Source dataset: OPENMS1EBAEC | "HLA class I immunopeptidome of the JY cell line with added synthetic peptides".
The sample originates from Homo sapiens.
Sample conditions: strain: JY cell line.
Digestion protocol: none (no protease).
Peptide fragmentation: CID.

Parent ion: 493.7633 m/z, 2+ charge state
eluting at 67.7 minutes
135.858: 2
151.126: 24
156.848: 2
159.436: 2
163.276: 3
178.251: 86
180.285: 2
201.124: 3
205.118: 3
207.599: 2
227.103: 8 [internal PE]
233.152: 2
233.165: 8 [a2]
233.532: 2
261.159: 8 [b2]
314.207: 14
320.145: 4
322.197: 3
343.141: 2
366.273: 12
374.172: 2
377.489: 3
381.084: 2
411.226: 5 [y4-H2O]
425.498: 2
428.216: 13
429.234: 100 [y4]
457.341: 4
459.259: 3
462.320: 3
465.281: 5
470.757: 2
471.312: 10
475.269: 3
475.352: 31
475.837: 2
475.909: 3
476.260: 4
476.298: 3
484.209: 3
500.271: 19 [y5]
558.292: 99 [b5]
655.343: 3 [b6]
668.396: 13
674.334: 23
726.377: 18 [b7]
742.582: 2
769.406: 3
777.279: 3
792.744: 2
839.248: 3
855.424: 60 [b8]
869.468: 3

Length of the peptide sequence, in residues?
Residue count: 9.

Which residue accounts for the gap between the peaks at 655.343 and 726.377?
Spacing 71.034 -> alanine (A), residue mass 71.037.

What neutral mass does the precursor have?
Multiplying (m/z − 1.00728) by 2 gives a neutral mass of 985.512 Da.

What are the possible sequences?
FLPEAPAEL
Posterior probability: 99%
Further peaks fit a co-eluting peptide: SLLGPSIDSV, charge 2, m/z 494.27; its peaks: 201.124 b2, 205.118 y2, 314.207 b3, 320.145 y3, 668.396 b7, 674.334 y7